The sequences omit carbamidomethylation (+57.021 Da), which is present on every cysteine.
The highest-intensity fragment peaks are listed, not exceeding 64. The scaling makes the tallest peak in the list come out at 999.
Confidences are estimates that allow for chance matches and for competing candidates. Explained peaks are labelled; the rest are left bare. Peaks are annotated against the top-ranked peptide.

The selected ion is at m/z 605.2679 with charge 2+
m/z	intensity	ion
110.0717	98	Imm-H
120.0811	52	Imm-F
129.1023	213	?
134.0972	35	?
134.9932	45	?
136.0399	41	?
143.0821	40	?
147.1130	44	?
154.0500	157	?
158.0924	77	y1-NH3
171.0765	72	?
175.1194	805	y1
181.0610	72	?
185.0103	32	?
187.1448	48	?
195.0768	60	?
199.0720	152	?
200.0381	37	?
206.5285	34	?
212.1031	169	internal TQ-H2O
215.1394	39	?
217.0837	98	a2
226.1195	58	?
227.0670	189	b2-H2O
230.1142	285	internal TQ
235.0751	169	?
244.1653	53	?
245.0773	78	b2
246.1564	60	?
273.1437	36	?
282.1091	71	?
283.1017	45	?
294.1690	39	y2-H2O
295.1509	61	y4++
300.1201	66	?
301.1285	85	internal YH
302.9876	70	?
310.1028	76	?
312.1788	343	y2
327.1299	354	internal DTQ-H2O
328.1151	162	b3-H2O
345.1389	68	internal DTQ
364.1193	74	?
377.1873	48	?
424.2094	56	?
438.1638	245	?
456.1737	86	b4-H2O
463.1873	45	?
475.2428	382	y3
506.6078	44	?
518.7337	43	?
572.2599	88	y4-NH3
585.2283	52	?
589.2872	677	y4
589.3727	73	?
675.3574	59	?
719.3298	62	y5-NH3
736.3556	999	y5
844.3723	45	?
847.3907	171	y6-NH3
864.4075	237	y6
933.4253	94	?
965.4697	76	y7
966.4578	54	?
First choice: EDTQFNYHR (0.99)
Modifications: none
Calculated mass: 1208.5210 Da
Precursor mass error: +0.2 ppm
Cleavages seen: 7 of 8

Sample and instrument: The material is from Homo sapiens. Fragmentation by HCD.